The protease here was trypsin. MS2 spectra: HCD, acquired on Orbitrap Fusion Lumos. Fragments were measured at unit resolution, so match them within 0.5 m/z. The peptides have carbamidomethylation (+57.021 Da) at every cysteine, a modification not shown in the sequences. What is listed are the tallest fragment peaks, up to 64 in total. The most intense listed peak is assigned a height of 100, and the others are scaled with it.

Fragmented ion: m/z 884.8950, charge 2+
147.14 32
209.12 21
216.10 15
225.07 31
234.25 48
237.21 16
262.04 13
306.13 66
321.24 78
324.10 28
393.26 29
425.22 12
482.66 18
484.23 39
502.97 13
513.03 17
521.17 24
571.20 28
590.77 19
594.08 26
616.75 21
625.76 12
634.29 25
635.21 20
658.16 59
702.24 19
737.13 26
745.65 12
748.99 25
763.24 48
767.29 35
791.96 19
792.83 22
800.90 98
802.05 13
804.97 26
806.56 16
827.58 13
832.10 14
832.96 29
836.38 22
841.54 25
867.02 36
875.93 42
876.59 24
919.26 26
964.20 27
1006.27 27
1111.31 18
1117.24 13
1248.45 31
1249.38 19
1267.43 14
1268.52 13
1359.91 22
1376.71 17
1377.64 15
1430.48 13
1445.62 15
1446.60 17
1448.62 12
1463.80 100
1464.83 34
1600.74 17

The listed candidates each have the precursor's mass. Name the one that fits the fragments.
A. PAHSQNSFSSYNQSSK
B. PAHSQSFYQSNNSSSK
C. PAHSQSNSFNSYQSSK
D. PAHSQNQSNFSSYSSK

Final answer: D, PAHSQNQSNFSSYSSK. b and y ions matched in the spectrum: 14 for A, 13 for B, 13 for C and 25 for D.

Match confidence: almost certain
Ions assigned:
y1 147.14
y2-H2O 216.10
y2 234.25
b3 306.13
y3 321.24
b4 393.26
b9^2 482.66
y4 484.23
b5 521.17
y5 571.20
y6 658.16
b7 763.24
y14-H2O^2 791.96
y14^2 800.90
y15^2 836.38
precursor-H2O^2 875.93
y8 919.26
b9 964.20
y9 1006.27
b10 1111.31
y11 1248.45
y11 iso1 1249.38
b12-H2O 1267.43
b12-H2O iso1 1268.52
y12 1376.71
y12 iso1 1377.64
b13-H2O 1430.48
y13-H2O 1445.62
y13-NH3 1446.60
b13 1448.62
y13 1463.80
y13 iso1 1464.83
y14 1600.74